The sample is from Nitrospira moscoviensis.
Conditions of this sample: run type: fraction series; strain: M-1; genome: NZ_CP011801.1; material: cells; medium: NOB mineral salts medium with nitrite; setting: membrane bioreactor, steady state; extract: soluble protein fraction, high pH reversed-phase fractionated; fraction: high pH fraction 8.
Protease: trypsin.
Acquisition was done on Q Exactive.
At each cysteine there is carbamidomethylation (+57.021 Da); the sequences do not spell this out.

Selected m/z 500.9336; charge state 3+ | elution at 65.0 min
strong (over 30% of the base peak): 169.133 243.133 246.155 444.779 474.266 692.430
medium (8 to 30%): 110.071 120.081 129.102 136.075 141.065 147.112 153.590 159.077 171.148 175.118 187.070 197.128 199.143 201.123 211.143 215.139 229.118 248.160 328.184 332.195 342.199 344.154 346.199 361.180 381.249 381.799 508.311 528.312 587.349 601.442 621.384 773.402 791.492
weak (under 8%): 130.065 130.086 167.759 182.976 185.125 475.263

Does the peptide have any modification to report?
No modifications to list.

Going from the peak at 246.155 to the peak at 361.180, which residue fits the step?
The residue matching the gap of 115.025 is aspartate (D), residue mass 115.027.

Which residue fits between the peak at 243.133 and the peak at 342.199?
The interval measures 99.066 and matches valine (V), residue mass 99.068.

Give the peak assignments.
y_1 175.118
y_2 246.155
y_3 361.180
y_4 474.266
y_5 587.349
y_7 773.402
b_2 243.133
b_3 342.199
y_3-NH3 344.154
a_2 215.139
internal-EVV 328.184

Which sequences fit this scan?
* IEVVEGTGELLDAR 0.99

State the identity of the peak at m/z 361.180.
The m/z 361.180 peak is y_3, meaning the last 3 residues (DAR), charge 1+.

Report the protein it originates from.
Dihydrolipoyl dehydrogenase (lpd, A0A0K2GBB3), residues 108 to 121.

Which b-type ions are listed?
b2 and b3.